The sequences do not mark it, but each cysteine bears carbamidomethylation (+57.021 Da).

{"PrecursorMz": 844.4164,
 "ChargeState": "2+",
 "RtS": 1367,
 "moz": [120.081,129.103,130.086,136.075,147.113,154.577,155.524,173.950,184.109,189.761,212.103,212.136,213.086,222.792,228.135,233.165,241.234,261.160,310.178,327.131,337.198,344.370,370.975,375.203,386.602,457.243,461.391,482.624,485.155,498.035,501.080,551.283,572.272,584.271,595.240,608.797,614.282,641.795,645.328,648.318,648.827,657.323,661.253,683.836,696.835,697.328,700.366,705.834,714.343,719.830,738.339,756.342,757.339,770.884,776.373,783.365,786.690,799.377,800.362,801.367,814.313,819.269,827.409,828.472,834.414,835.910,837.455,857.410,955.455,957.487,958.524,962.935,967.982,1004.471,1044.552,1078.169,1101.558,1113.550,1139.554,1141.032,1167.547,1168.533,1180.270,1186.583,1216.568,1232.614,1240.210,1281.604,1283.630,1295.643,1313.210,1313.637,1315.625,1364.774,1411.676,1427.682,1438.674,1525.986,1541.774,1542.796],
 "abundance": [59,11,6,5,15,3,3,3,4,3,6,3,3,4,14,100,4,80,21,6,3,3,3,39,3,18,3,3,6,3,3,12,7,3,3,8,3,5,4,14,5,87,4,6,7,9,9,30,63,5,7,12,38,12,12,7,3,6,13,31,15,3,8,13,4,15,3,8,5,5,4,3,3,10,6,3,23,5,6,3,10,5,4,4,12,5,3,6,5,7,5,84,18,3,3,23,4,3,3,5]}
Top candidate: FLNPDGSEKKDFYK (99%)
Chemical formula: C78H114N18O24; Theoretical neutral mass: 1686.8253 Da; Matched intensity: 64%; Bonds covered: 10 of 13; Source protein: Prostacyclin synthase (PTGIS, Q16647); Stretches of unproven order: G6-K9
Fragment matches: F immonium 120.081; y1-H2O 129.103; y1-NH3 130.086; Y immonium 136.075; y1 147.113; int. NP-CO 184.109; int. NP 212.103; int. PD 213.086; int. LN 228.135; a2 233.165; b2 261.160; y2 310.178; int. NPD 327.131; b3 375.203; y3 457.243; y9²⁺ 551.283; y4 572.272; y10²⁺ 608.797; int. PDGSEK 614.282; y11-H2O²⁺ 648.318; y11²⁺ 657.323; y5 700.366; y12-NH3²⁺ 705.834; y12²⁺ 714.343; y13²⁺ 770.884; p-NH3²⁺ 835.910; y9 1101.558; y11 1313.637; y12 1427.682

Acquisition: Source species: Homo sapiens. The protease used was trypsin. These are HCD spectra.